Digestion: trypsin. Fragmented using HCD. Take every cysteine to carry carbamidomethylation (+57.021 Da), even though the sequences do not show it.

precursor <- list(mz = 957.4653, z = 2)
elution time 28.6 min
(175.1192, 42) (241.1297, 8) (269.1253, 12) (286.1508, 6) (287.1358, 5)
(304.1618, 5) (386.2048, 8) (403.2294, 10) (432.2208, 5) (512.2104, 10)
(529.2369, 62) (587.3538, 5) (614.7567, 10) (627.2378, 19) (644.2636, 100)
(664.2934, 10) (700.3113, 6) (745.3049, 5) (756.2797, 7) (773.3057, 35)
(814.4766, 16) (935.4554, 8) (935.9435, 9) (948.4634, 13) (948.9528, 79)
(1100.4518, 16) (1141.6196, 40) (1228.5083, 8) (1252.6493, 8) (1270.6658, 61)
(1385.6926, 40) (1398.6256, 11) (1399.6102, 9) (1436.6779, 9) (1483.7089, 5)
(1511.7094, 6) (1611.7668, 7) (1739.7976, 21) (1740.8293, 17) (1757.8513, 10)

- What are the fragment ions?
  175.12 y1, 304.16 y2, 403.23 y3, 587.35 y5, 814.48 y7, 1141.62 y10, 1270.67 y11, 1385.69 y12, 286.15 b2, 529.24 b4, 644.26 b5, 773.31 b6, 1100.45 b9, 1228.51 b10, 614.76 b10(2+), 664.29 b11(2+), 1398.63 b12, 1511.71 b13, 1739.80 b15, 287.14 y2-NH3, 386.20 y3-NH3, 1252.65 y11-H2O, 1483.71 y13-NH3, 1611.77 y14-NH3, 269.13 b2-NH3, 512.21 b4-NH3, 627.24 b5-NH3, 756.28 b6-NH3, 948.46 parent-H2O(2+), 948.95 parent-NH3(2+)

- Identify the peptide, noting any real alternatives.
  REQDDEPTEQVAIVER (prob. 0.99)